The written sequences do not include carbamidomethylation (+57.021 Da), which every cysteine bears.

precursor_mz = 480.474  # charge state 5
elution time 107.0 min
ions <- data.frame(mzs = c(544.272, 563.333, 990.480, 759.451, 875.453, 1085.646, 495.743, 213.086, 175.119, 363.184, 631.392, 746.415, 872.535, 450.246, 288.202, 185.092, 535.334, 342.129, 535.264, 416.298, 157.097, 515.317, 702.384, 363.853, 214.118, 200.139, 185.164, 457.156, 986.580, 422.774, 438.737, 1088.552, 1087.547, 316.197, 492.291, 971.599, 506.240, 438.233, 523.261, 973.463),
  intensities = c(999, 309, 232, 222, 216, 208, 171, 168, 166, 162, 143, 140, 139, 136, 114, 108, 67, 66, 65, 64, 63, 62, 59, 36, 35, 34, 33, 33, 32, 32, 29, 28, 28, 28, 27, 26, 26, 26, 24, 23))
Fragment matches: 157.097 = VG internal, 175.119 = y1, 185.092 = PD-CO internal, 200.139 = y3-NH3^2+, 213.086 = PD internal, 214.118 = VGG internal, 288.202 = y2, 316.197 = y5^2+, 342.129 = PDE internal, 363.184 = y9^3+, 416.298 = y3, 438.233 = y7^2+, 450.246 = b5, 457.156 = PDED internal, 495.743 = y8^2+, 535.264 = y9-H2O^2+, 535.334 = a6, 544.272 = y9^2+, 563.333 = b6, 631.392 = y5, 746.415 = y6, 759.451 = b8, 872.535 = b9, 875.453 = y7, 971.599 = b10, 973.463 = y8-NH3, 990.480 = y8, 1085.646 = b12, 1087.547 = y9, 1088.552 = y9 isotope
Best candidate: AGLAHIPVIVGGIIPDEDSQKLR, probability 99%
Chemical formula: C107H180N30O32
Monoisotopic mass: 2397.3380 Da
Matched intensity: 92%
Bond coverage: 14 of 22
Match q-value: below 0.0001
Organism: Ruegeria pomeroyi
Observed mass: 2397.334 Da
Order not fixed by the main ion series: A1-H5, P7-V8, S19-Q20

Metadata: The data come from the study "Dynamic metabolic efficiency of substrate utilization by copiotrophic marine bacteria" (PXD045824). Species listed for the study: Alteromonas macleodii and Ruegeria pomeroyi DSS-3. Conditions of this sample: strain: DSS-3; material: cells; medium: acetate. Cleaved with trypsin. Measurements were performed with Orbitrap Fusion as the instrument.